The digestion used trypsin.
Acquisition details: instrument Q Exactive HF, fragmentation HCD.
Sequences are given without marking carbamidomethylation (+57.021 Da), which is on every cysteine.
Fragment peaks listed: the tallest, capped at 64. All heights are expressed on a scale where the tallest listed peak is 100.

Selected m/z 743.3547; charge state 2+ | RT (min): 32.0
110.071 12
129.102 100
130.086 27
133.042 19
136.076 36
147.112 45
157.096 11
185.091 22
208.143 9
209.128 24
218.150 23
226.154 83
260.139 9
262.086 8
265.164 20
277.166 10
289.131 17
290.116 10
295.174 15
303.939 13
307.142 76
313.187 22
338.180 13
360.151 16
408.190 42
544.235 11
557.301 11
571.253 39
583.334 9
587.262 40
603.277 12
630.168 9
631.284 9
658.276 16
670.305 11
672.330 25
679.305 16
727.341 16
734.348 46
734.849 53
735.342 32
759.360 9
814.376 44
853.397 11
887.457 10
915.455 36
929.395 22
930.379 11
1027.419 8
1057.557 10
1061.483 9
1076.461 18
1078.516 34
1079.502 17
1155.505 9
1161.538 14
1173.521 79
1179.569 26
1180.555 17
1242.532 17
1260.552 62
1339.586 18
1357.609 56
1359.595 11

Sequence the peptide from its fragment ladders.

The neutral mass is 1484.695 Da for the 2+ precursor at m/z 743.3547.

y series, read from the C-terminus, starting from water plus a proton (19.018):
y1 147.112: +128.094 = K
y2 307.142: +160.030 = C(+57.02)
y3 408.190: +101.048 = T
y4 571.253: +163.063 = Y
y(n) 727.341: +156.088 = a gap consistent with R, or G + V
y(n) 814.376: +87.035 = S
y(n) 929.395: +115.019 = D
y(n) 1076.461: +147.066 = F
y(n) 1173.521: +97.060 = P
y(n) 1260.552: +87.031 = S
y(n) 1357.609: +97.057 = P
Taking the last y ion from MH+ leaves 128.09 = K

For the b series, read from the N-terminus and start from a proton (1.007):
b2 226.154: +225.147 = a gap consistent with K + P
b3 313.187: +87.033 = S
b5 557.301: +244.114 = a gap consistent with F + P, or L/I + M
b6 672.330: +115.029 = D
b7 759.360: +87.030 = S
b(n) 915.455: +156.095 = a gap consistent with R, or G + V
b(n) 1078.516: +163.061 = Y
b(n) 1179.569: +101.053 = T
b(n) 1339.586: +160.017 = C(+57.02)
Beyond the last b ion, up to the whole peptide (MH+, less water): 128.11 = K

From these steps alone: KPSPFDS<gap 156.095>YTCK.

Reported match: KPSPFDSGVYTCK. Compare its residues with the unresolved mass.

Gap 156.095 -> GV (156.090)
Calculated mass 1484.697 Da; observed 1484.695 Da.

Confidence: 0.99
Ions assigned: 129.102 = y1-H2O; 130.086 = y1-NH3; 133.042 = C(cam) immonium; 136.076 = Y immonium; 147.112 = y1; 157.096 = internal GV; 185.091 = internal PS; 208.143 = b2-H2O; 209.128 = b2-NH3; 226.154 = b2; 262.086 = internal TC; 289.131 = y2-H2O; 290.116 = y2-NH3; 295.174 = b3-H2O; 307.142 = y2; 313.187 = b3; 360.151 = internal PFD; 408.190 = y3; 544.235 = internal PSPFD; 557.301 = b5; 571.253 = y4; 587.262 = y10^2+; 603.277 = internal PFDSGV; 670.305 = b12^2+; 672.330 = b6; 679.305 = y12^2+; 727.341 = y6; 734.348 = precursor-H2O^2+; 734.849 = precursor-NH3^2+; 759.360 = b7; 814.376 = y7; 887.457 = a9; 915.455 = b9; 929.395 = y8; 1061.483 = b10-NH3; 1076.461 = y9; 1078.516 = b10; 1155.505 = y10-H2O; 1161.538 = b11-H2O; 1173.521 = y10; 1179.569 = b11; 1242.532 = y11-H2O; 1260.552 = y11; 1339.586 = b12; 1357.609 = y12